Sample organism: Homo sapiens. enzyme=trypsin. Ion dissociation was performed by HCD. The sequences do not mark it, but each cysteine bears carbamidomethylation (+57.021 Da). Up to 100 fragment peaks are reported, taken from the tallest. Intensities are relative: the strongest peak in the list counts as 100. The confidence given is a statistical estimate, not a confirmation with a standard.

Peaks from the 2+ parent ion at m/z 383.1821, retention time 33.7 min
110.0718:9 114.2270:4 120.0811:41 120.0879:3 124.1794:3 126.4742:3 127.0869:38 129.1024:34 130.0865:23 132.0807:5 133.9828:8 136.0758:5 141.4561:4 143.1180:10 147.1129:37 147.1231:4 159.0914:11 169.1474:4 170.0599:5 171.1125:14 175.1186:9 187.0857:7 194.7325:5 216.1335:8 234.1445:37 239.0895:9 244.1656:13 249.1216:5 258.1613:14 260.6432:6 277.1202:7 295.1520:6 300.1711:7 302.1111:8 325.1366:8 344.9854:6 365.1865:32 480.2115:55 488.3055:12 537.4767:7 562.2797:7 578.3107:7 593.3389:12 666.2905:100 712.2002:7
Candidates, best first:
- VWDMSK (secure, 99%)
Modifications: none; Molecular formula: C34H52N8O10S; Monoisotopic mass: 764.3527 Da; Error: -4.0 ppm; Cleavages seen: 5 of 5; Source protein: Coatomer subunit alpha (COPA, P53621); Protein positions: 275-280; Order not fixed by the main ion series: none
Assignments:
ion	m/z
y5	666.2905
y4	480.2115
y1	147.1129
y2	234.1445
y1-H2O	129.1024
y3	365.1865
y1-NH3	130.0865
a2	258.1613
Imm-W	159.0914
y2-H2O	216.1335
y5-NH3^2	325.1366
int. WD	302.1111